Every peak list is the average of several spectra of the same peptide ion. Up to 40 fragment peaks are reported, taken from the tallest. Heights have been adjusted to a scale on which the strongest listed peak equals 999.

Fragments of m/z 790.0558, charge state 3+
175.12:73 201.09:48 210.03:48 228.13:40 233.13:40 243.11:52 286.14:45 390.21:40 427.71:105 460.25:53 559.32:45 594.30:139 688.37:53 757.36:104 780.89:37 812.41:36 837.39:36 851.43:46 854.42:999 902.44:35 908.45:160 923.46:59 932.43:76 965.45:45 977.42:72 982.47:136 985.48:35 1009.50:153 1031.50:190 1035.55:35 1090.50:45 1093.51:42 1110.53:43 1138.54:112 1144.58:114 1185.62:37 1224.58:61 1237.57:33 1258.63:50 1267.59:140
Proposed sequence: GKGTVS(+27.99)TESGVLNQQPYGFNTR
ID confidence: very low, 30%
Could also be: GKGTVSTES(+27.99)GVLNQQPYGFNTR - very low, 30%; GKGTVST(+27.99)ESGVLNQQPYGFNTR - very low, 10%; GKGT(+27.99)VSTESGVLNQQPYGFNTR - very low, 10%
Localization is not certain.
Fragment assignments (best match):
175.12 73 y1
201.09 48 unassigned
210.03 48 unassigned
228.13 40 internal-LN
233.13 40 unassigned
243.11 52 internal-NQ
286.14 45 unassigned
390.21 40 y3
427.71 105 y7 2+
460.25 53 unassigned
559.32 45 unassigned
594.30 139 y5
688.37 53 unassigned
757.36 104 y6
780.89 37 unassigned
812.41 36 unassigned
837.39 36 y7-NH3
851.43 46 unassigned
854.42 999 y7
902.44 35 unassigned
908.45 160 unassigned
923.46 59 unassigned
932.43 76 b10
965.45 45 y8-NH3
977.42 72 unassigned
982.47 136 y8
985.48 35 unassigned
1009.50 153 unassigned
1031.50 190 b11
1035.55 35 unassigned
1090.50 45 unassigned
1093.51 42 y9-NH3
1110.53 43 y9
1138.54 112 unassigned
1144.58 114 b12
1185.62 37 unassigned
1224.58 61 y10
1237.57 33 unassigned
1258.63 50 b13
1267.59 140 unassigned

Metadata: The origin of the sample is Escherichia coli. MS2 fragmentation method: HCD.